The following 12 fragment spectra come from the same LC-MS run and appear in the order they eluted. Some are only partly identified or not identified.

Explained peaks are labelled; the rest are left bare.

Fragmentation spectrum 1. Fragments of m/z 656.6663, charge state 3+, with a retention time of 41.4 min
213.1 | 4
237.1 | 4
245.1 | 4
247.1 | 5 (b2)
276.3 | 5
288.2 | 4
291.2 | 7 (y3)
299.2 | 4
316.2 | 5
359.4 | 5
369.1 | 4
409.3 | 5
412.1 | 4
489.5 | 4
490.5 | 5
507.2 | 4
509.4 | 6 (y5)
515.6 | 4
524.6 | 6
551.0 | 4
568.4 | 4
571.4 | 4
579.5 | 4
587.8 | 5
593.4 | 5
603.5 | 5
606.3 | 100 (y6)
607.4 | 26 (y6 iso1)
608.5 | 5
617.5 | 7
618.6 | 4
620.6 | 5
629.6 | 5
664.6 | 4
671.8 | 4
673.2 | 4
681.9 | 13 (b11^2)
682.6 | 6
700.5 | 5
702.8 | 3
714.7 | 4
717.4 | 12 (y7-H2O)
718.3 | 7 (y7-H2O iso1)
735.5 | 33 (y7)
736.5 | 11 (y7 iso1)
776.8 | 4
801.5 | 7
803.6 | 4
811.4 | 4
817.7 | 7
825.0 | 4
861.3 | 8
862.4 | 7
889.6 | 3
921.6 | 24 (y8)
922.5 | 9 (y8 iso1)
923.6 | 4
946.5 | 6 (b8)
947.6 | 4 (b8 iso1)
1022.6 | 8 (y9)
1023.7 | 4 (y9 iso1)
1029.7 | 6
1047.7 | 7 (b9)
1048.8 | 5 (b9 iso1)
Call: VFKK[Carbamidomethyl]AADETWEPFASGK (very low); or VFK[Carbamidomethyl]KAADETWEPFASGK (very low); or [Carbamidomethyl]-VFKKAADETWEPFASGK (very low)
Localization is not certain.
Neutral mass: 1966.977 Da

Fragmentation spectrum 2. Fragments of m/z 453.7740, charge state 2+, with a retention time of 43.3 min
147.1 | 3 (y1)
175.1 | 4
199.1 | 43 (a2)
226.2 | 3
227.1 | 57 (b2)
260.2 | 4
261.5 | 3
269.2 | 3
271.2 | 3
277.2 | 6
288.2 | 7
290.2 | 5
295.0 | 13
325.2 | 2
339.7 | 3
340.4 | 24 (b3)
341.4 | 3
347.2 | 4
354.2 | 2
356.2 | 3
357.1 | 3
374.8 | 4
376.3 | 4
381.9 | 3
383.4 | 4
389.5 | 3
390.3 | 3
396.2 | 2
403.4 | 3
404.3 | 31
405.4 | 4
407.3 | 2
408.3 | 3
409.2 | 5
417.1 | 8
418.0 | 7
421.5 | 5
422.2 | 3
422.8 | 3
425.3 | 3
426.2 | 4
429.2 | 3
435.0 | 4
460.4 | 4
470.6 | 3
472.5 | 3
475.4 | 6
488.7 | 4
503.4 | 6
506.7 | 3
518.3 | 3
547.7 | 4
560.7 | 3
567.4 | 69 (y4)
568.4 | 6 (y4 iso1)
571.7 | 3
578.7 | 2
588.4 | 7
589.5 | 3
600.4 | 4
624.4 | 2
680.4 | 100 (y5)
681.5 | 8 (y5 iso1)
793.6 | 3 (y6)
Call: LLISFWK (low)
Neutral mass: 905.533 Da

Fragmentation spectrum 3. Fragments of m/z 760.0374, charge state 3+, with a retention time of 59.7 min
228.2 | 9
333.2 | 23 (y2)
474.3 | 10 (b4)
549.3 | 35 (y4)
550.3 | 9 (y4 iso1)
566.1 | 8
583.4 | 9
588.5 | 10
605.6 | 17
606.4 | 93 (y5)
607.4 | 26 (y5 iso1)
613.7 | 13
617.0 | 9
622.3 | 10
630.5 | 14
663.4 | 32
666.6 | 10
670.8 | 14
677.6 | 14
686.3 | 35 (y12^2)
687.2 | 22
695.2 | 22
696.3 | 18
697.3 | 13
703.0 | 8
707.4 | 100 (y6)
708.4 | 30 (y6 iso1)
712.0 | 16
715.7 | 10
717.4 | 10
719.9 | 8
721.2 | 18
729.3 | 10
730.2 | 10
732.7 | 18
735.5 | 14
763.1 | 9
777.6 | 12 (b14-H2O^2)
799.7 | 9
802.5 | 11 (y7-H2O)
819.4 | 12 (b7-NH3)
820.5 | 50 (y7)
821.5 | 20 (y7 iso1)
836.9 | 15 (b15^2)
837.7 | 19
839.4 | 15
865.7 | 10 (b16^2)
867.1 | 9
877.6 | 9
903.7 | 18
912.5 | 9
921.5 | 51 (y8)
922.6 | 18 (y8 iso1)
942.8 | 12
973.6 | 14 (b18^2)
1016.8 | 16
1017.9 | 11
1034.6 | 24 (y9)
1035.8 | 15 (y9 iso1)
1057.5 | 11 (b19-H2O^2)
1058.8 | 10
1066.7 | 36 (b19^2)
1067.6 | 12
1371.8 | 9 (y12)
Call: [Carbamidomethyl]-QSNSKYAASSYLTLTGSEWK (low); or QSNSK[Carbamidomethyl]YAASSYLTLTGSEWK (very low)
Localization is not certain.
Neutral mass: 2277.090 Da

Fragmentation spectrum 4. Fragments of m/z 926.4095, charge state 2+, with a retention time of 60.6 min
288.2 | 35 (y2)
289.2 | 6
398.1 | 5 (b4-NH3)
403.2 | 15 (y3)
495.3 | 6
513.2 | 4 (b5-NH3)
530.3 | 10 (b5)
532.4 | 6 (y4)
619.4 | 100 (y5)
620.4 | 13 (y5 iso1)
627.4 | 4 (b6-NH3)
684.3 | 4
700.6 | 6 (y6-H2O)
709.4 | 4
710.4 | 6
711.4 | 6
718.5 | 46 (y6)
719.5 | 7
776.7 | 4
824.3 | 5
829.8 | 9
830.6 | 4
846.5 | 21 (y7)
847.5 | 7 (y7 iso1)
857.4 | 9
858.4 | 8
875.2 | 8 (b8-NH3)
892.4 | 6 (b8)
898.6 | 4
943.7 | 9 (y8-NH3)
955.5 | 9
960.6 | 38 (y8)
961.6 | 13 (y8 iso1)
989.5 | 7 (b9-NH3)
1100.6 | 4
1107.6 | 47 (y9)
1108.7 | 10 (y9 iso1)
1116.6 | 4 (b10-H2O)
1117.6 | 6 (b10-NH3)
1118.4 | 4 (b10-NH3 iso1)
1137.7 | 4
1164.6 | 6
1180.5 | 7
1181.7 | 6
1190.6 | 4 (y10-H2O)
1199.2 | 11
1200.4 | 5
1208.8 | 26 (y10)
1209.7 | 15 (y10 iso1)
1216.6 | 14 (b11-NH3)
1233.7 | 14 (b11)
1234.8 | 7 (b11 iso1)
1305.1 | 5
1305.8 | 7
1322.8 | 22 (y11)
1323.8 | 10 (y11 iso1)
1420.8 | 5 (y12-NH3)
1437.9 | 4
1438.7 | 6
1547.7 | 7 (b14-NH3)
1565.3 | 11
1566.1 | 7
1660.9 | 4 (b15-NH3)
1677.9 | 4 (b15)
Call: AN[Deamidated]NNDNTFNQVSEDLR (low); or ANN[Deamidated]NDNTFNQVSEDLR (very low); or ANNN[Deamidated]DNTFNQVSEDLR (very low)
Localization is not certain.
Neutral mass: 1850.804 Da

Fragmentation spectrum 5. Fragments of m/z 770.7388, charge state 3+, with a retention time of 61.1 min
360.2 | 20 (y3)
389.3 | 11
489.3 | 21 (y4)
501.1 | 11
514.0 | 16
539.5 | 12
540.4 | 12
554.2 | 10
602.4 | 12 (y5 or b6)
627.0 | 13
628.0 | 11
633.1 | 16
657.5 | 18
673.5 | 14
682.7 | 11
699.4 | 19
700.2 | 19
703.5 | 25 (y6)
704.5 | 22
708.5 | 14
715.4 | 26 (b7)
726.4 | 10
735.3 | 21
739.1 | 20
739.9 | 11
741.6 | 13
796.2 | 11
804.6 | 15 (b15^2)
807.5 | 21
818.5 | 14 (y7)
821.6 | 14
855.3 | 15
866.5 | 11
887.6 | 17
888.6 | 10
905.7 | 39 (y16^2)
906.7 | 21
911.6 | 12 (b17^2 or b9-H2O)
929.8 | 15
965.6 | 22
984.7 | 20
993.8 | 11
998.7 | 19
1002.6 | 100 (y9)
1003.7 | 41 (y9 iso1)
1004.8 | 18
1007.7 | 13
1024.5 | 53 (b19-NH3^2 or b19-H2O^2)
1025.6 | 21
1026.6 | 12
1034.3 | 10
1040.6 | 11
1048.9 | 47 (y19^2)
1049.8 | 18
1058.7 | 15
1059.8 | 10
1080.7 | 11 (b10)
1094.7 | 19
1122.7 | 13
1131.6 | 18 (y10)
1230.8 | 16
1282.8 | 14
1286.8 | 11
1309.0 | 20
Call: TLTGKTITLEVEPSDTIENVK and a sodium ion in place of a proton (+21.982 Da), position not fixed by the fragments (fairly high)
Neutral mass: 2309.195 Da

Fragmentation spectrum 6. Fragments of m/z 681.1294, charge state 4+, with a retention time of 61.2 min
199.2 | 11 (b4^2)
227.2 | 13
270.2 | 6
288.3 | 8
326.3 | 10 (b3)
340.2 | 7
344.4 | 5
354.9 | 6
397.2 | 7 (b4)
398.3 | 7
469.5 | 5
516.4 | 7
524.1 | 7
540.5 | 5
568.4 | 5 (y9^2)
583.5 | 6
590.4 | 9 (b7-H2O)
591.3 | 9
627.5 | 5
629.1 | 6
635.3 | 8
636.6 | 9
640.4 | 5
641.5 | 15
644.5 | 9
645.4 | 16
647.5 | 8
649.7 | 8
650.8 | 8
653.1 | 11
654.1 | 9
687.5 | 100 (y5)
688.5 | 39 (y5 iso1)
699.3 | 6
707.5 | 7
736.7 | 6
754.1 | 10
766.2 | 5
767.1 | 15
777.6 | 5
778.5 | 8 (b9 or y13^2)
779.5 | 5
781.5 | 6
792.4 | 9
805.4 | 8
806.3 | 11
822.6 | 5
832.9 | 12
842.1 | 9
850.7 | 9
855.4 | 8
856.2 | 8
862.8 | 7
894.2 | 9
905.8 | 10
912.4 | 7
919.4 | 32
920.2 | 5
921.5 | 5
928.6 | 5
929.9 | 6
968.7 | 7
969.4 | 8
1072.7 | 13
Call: LVLAGGPLGIM[Oxidation]QAVLDHTIPYLHVR with a sodium ion in place of a proton (+21.982 Da) (unlocalised) (very low)
Neutral mass: 2720.488 Da

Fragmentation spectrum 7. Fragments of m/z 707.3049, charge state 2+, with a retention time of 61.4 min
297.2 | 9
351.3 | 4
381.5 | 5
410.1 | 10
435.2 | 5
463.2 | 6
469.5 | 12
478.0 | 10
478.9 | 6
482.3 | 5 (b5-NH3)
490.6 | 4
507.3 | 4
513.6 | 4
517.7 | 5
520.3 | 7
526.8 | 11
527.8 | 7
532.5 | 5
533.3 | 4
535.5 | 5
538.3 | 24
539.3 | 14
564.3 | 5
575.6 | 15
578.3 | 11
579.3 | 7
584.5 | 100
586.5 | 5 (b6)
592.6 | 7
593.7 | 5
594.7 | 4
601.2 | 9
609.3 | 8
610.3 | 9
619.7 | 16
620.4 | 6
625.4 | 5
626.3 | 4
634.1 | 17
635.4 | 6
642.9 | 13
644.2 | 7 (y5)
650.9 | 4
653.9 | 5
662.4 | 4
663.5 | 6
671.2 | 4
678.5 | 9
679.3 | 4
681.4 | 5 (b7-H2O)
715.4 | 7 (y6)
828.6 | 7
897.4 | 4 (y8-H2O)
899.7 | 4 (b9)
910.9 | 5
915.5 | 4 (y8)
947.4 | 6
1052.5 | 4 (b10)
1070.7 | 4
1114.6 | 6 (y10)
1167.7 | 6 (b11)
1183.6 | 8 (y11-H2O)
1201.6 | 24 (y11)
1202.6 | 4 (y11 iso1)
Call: IVSAQSLAEDDVE and a calcium ion in place of two protons (+37.947 Da), position not fixed by the fragments (low)
Neutral mass: 1412.595 Da

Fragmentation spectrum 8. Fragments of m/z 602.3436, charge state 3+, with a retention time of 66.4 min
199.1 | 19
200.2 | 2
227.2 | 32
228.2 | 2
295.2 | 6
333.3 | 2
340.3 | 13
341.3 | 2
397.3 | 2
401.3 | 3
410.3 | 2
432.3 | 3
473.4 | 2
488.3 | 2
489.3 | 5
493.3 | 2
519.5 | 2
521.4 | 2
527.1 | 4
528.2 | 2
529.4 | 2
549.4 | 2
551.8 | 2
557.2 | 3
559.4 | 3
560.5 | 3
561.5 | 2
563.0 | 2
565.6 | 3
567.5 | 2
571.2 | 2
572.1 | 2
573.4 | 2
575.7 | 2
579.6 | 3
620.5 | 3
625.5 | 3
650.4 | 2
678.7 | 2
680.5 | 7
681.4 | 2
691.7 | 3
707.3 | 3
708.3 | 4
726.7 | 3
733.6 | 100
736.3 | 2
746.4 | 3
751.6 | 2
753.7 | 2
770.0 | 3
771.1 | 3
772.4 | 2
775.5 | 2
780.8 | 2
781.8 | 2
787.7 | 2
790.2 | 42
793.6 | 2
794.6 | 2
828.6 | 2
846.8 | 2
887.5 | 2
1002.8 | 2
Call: no peptide assigned
Neutral mass: 1804.009 Da

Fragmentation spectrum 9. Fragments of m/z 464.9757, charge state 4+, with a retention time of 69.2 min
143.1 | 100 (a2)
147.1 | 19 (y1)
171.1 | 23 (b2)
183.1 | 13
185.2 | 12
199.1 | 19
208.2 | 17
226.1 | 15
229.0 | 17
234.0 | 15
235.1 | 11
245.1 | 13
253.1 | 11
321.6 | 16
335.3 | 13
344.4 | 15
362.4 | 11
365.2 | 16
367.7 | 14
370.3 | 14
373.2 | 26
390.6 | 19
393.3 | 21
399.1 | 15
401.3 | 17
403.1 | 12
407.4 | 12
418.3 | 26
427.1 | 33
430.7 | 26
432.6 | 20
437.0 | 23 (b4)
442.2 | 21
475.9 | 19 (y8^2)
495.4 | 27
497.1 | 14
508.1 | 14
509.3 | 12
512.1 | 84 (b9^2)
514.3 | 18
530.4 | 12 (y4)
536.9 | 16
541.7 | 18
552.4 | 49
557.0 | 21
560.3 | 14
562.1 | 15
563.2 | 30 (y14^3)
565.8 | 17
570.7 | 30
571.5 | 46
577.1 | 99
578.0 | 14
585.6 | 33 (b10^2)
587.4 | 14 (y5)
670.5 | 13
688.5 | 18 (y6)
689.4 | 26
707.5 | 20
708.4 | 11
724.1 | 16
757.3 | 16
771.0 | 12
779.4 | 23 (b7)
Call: GLIDEVNQDFTGRINK and a calcium ion in place of two protons (+37.947 Da), position not fixed by the fragments (fairly high)
Neutral mass: 1855.874 Da

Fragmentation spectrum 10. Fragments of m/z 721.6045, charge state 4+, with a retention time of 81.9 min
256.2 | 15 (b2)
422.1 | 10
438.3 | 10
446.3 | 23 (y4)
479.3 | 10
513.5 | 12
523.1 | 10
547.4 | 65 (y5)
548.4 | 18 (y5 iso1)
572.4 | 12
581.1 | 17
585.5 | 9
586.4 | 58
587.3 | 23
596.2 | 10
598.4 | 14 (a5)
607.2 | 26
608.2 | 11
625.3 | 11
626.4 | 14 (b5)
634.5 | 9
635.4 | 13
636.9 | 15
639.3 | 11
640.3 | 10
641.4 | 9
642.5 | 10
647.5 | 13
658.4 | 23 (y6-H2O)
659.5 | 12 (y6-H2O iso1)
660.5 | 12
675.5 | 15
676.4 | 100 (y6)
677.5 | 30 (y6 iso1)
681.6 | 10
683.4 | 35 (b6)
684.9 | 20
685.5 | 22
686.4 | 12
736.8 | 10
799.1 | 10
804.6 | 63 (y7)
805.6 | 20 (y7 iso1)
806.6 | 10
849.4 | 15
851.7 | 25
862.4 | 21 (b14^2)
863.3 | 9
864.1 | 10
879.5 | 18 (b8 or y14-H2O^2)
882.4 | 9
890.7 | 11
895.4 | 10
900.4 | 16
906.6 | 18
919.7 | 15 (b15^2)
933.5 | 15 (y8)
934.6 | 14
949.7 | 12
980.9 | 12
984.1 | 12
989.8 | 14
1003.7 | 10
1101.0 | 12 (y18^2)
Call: VREQLGPVTQEFWDNLEKETASLR + a calcium ion in place of two protons (+37.947 Da) (site open) (fairly high)
Neutral mass: 2882.389 Da

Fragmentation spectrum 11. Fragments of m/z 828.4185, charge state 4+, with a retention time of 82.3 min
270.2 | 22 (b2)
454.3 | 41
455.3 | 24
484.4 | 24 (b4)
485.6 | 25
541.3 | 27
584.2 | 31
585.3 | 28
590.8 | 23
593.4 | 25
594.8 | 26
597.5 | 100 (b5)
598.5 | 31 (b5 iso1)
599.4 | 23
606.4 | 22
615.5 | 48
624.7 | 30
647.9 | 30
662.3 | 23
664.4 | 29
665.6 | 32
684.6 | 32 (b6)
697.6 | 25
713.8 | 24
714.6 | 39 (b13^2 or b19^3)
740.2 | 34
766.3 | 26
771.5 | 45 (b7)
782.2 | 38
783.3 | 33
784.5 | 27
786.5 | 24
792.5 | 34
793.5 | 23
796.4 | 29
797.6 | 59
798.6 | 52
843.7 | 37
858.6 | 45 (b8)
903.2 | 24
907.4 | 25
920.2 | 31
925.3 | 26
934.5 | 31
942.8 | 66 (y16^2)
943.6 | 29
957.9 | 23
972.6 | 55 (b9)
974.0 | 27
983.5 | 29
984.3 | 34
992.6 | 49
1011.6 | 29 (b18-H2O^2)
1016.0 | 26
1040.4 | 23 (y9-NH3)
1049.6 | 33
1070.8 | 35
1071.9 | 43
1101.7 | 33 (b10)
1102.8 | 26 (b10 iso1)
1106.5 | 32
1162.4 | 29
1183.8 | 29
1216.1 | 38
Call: IRTIISSSNENLVQNLKETLQETAQETVN, carrying a potassium ion in place of a proton (+37.956 Da) at an undetermined site (low)
Neutral mass: 3309.645 Da

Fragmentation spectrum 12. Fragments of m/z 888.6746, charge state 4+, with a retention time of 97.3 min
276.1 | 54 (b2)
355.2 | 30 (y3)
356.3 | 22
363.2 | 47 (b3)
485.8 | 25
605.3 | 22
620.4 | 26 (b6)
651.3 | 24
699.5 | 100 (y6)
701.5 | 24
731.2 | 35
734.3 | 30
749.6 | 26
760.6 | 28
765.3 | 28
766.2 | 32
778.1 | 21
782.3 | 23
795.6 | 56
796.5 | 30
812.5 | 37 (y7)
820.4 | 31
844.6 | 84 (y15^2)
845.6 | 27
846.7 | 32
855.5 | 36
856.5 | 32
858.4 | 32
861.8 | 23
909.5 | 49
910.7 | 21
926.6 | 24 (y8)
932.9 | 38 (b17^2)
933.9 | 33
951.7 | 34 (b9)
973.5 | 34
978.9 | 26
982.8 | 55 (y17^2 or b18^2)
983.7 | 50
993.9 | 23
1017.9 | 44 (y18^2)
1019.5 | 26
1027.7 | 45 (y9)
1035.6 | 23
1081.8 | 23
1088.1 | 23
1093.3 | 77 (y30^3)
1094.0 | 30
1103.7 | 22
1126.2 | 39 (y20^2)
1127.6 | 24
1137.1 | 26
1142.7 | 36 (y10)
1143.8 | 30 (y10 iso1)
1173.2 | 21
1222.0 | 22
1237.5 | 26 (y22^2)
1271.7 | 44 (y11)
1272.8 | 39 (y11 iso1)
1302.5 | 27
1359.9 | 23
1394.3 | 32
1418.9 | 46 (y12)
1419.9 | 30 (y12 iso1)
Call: FQSSAVM[Oxidation]ALQEASEAYLVGLFEDTNLC[Carbamidomethyl]AIHAK with a sodium ion in place of a proton (+21.982 Da); the site is not settled (fairly high)
Neutral mass: 3550.669 Da

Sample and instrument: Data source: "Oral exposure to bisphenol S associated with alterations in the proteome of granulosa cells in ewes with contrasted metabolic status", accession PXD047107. Origin (species): Ovis aries. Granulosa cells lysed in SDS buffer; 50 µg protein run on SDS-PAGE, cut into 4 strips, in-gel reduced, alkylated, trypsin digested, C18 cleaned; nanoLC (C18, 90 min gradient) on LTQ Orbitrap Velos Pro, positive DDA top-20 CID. For digestion, trypsin was used. What were the spectra measured on? LTQ Orbitrap Velos. Fragments were measured at unit resolution, so match them within 0.5 m/z.